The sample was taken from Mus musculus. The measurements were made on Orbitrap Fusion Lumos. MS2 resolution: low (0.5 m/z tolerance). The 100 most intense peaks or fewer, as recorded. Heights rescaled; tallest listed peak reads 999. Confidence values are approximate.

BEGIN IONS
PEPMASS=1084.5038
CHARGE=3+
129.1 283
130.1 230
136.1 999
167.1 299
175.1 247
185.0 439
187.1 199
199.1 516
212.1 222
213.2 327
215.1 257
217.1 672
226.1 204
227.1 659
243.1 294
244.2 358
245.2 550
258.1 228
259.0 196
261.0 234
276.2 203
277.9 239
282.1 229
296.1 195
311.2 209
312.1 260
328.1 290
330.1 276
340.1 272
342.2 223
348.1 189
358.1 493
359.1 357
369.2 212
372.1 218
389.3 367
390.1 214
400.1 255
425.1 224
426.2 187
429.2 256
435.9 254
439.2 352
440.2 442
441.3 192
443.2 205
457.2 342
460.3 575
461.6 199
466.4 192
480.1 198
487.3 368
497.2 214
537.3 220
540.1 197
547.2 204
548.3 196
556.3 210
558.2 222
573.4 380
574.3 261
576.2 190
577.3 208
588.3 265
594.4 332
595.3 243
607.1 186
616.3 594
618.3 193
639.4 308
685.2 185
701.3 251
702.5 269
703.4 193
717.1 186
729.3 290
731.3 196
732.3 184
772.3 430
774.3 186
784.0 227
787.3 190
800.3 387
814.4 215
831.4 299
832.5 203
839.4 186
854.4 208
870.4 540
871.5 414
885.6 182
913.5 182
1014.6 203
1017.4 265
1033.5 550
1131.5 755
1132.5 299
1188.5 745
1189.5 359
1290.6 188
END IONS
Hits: {"KLES[Phospho]PPPSTNPFLEDETTPEMEELALEK": "80%", "KLESPPPS[Phospho]TNPFLEDETTPEMEELALEK": "10%"}
Protein's organism: Mus musculus
Peak labels (first sequence):
ion	m/z
y(2)	276.2
y(3)	389.3
y(4)	460.3
y(5)	573.4
y(6)	702.5
y(7)	831.4
y(10)	1188.5
b(9)	1017.4
b(10)	1131.5
y(1)-H2O	129.1
y(5)-NH3	556.3
y(7)-NH3	814.4
b(4)-H3PO4	440.2
b(5)-H3PO4	537.3
b(5)-NH3	618.3
b(10)-H3PO4	1033.5
b(12)-H3PO4²⁺	639.4
y(7) M+1	832.5
b(10) M+1	1132.5
y(10) M+1	1189.5